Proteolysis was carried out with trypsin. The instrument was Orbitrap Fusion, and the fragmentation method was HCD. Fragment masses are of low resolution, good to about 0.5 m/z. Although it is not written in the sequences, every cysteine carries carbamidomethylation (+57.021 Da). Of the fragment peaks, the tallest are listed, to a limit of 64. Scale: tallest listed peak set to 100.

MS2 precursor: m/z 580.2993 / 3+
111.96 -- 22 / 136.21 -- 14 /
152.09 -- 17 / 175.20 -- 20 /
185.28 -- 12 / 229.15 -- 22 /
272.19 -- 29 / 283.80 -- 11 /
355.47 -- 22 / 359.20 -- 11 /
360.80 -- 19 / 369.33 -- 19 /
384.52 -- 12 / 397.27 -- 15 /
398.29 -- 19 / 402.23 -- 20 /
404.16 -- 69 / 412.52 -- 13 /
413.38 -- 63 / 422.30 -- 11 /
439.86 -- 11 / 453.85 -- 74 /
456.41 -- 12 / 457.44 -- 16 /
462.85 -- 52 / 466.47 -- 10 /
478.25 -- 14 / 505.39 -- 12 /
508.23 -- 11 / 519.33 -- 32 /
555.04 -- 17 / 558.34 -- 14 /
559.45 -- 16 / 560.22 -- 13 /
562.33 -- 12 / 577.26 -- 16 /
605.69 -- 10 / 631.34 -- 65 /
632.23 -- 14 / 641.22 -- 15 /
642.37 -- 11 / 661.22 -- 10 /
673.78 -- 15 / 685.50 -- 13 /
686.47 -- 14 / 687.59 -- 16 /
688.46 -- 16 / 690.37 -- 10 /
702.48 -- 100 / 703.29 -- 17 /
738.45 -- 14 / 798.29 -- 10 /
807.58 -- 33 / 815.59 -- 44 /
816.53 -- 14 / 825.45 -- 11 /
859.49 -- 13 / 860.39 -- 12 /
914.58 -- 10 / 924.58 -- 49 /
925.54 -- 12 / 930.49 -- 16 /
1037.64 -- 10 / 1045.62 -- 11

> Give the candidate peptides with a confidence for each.
DHRETVSVIANDLNR
Posterior probability: 99%
Close rivals: none found

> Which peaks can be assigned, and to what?
175.20 [y1], 272.19 [y2-17], 402.23 [y3], 413.38 [b7^2], 453.85 [b8-18^2], 462.85 [b8^2], 519.33 [b9^2], 555.04 [b10^2], 631.34 [y5], 632.23 [y5 iso1], 702.48 [y6], 703.29 [y6 iso1], 738.45 [b6], 815.59 [y7], 816.53 [y7 iso1], 825.45 [b7], 914.58 [y8], 924.58 [b8], 925.54 [b8 iso1], 1037.64 [b9]

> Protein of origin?
Inositol-3-phosphate synthase (BK022_13930, A0A1S1P4I2), residues 119 to 133.